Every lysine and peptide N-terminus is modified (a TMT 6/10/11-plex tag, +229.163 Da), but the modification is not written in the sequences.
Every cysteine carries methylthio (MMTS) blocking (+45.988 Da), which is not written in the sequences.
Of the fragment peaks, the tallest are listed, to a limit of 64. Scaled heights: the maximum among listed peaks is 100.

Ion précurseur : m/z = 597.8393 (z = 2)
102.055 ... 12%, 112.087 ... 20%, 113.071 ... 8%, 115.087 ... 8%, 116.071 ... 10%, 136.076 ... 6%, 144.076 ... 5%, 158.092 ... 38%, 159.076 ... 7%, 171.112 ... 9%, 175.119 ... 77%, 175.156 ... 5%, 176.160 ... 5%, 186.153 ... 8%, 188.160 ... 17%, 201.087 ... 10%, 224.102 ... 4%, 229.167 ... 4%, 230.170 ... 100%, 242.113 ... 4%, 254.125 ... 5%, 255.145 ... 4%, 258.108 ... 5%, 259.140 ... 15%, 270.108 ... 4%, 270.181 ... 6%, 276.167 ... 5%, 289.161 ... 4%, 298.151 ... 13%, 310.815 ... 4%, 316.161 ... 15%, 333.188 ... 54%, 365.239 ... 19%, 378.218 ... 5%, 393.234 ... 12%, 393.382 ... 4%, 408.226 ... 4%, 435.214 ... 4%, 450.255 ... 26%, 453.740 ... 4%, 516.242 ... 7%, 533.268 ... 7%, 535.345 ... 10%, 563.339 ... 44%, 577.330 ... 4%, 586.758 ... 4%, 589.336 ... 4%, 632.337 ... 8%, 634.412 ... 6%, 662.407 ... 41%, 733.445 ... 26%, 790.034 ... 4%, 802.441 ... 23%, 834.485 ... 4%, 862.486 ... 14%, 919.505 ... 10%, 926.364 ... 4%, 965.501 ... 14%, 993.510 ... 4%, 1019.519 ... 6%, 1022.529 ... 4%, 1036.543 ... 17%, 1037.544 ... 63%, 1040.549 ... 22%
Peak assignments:
| m/z | ion |
|---|---|
| 175.119 | y(1) +R |
| 276.167 | y(2) +T |
| 333.188 | y(3) +G |
| 533.268 | y(5) +AE |
| 632.337 | y(6) +V |
| 802.441 | y(8) +GL |
| 393.234 | b(1) +Y |
| 450.255 | b(2) +G |
| 563.339 | b(3) +L |
| 662.407 | b(4) +V |
| 733.445 | b(5) +A |
| 862.486 | b(6) +E |
| 919.505 | b(7) +G |
| 158.092 | y(1)-NH3 |
| 259.140 | y(2)-NH3 |
| 316.161 | y(3)-NH3 |
| 516.242 | y(5)-NH3 |
| 365.239 | a(1) |
| 535.345 | a(3) |
| 634.412 | a(4) |
| 159.076 | GT internal |
| 171.112 | GL internal |
| 201.087 | AE internal |
| 258.108 | AEG internal |
| 270.181 | GLV internal |
| 102.055 | E immonium |
| 112.087 | R-NH3 immonium |
| 136.076 | Y immonium |
| 230.170 | whole tag |
Top hit: YGLVAEGTR
Estimated confidence: 0.99
Modified residues: only the fixed ones; Error: +2.8 ppm; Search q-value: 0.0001; Protein: Myosin-binding protein C, cardiac-type (MYBPC3, A0A5F9D9Z5); Taxon: Oryctolagus cuniculus; Precursor neutral mass: 1193.664 Da

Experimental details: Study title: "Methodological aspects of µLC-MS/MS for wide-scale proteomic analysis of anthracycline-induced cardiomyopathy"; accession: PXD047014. The sample was obtained from Oryctolagus cuniculus. Conditions of this sample: strain: New Zealand White; material: left ventricular myocardium; tmt channels: daunorubicin-treated and saline control, 3 animals each. The proteins were cleaved with trypsin. The instrument in this experiment was Q Exactive; ions were fragmented by HCD.